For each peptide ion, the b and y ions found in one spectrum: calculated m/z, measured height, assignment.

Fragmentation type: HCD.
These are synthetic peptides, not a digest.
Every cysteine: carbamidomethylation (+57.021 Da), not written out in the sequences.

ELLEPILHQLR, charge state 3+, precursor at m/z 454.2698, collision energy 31
175.1190 = 7 y1
243.1339 = 23 b2
277.1639 = 13 y4++
288.2030 = 5 y2
333.7059 = 18 y5++
390.2480 = 10 y6++
416.2616 = 18 y3
438.7743 = 100 y7++
503.2956 = 2 y8++
553.3205 = 43 y4
559.8376 = 3 y9++
666.4045 = 52 y5
779.4886 = 12 y6
876.5414 = 19 y7

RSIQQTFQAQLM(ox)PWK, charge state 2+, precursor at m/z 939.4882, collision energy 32
147.1128 = 6 y1
333.1921 = 16 y2
430.2449 = 100 y3
495.2618 = 9 b8++
530.7803 = 12 b9++
577.2803 = 12 y4
594.8096 = 9 b10++
613.3416 = 3 b5
651.3517 = 9 b11++
714.3893 = 9 b6
861.4577 = 9 b7
989.5163 = 16 b8
1060.5535 = 16 b9
1188.6119 = 22 b10
1301.6960 = 22 b11
1448.7314 = 28 b12

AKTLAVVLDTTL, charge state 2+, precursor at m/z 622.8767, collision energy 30
132.1019 = 40 y1
200.1394 = 31 b2
233.1496 = 100 y2
301.1870 = 8 b3
334.1973 = 15 y3
342.2262 = 3 b7++
398.7682 = 2 b8++
414.2711 = 20 b4
449.2242 = 7 y4
456.2816 = 6 b9++
485.3082 = 25 b5
506.8055 = 10 b10++
562.3083 = 12 y5
584.3766 = 77 b6
587.3581 = 1 y11++
661.3767 = 16 y6
683.4450 = 57 b7
760.4451 = 2 y7
796.5291 = 28 b8
911.5560 = 32 b9
1012.6037 = 23 b10
1113.6514 = 7 b11

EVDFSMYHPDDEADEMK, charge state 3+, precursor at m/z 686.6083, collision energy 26
147.1128 = 2 y1
229.1183 = 7 b2
278.1533 = 6 y2
344.1452 = 2 b3
407.1959 = 3 y3
491.2137 = 3 b4
525.2083 = 3 y9++
593.2599 = 1 y5
593.7377 = 14 y10++
675.2693 = 18 y11++
722.3026 = 2 y6
740.7896 = 26 y12++
784.3056 = 100 y13++
837.3295 = 2 y7
857.8398 = 26 y14++
915.3533 = 65 y15++
952.3564 = 2 y8
964.8875 = 2 y16++
1049.4092 = 29 y9
1186.4681 = 4 y10

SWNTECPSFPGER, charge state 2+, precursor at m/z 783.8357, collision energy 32
175.1190 = 7 y1
274.1186 = 39 b2
361.1830 = 4 y3
388.1616 = 8 b3
395.1981 = 3 y7++
458.2358 = 57 y4
475.2134 = 3 y8++
489.2092 = 7 b4
605.3042 = 7 y5
618.2518 = 4 b5
692.3362 = 7 y6
789.3890 = 100 y7
949.4196 = 69 y8
1078.4623 = 25 y9
1179.5099 = 26 y10
1293.5529 = 24 y11

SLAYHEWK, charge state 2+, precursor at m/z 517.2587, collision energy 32
147.1128 = 14 y1
201.1234 = 77 b2
272.1605 = 22 b3
300.1505 = 9 y4++
333.1921 = 29 y2
381.6821 = 10 y5++
417.2007 = 29 y6++
462.2347 = 16 y3
473.7427 = 15 y7++
572.2827 = 6 b5
599.2936 = 38 y4
701.3253 = 11 b6
762.3569 = 37 y5
833.3940 = 100 y6
887.4046 = 2 b7
946.4781 = 2 y7

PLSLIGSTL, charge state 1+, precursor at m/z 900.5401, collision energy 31
211.1441 = 32 b2
298.1761 = 72 b3
411.2602 = 100 b4
490.2871 = 14 y5
524.3442 = 27 b5
581.3657 = 9 b6

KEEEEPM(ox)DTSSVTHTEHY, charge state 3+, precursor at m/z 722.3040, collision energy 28
182.0812 = 22 y1
319.1401 = 33 y2
343.6483 = 22 y5++
371.6663 = 11 b6++
387.1874 = 11 b3
394.1721 = 33 y6++
443.7063 = 11 y7++
487.2223 = 22 y8++
502.6975 = 11 b8++
516.2300 = 22 b4
530.7383 = 22 y9++
549.2303 = 33 y4
553.2213 = 56 b9++
581.2622 = 33 y10++
638.7756 = 11 y11++
645.2726 = 89 b5
686.2892 = 44 y5
760.8198 = 100 y13++
787.3369 = 89 y6
825.3411 = 11 y14++
886.4053 = 22 y7
889.3608 = 11 b7
923.8860 = 33 b16++
954.3836 = 22 y16++
973.4374 = 33 y8
992.4155 = 22 b17++
1004.3877 = 22 b8
1018.9049 = 22 y17++
1060.4694 = 33 y9

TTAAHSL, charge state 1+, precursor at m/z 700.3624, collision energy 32
274.1397 = 25 b3
345.1768 = 21 b4
356.1928 = 100 y3
427.2299 = 18 y4
482.2358 = 65 b5
498.2671 = 36 y5
569.2678 = 64 b6
599.3148 = 13 y6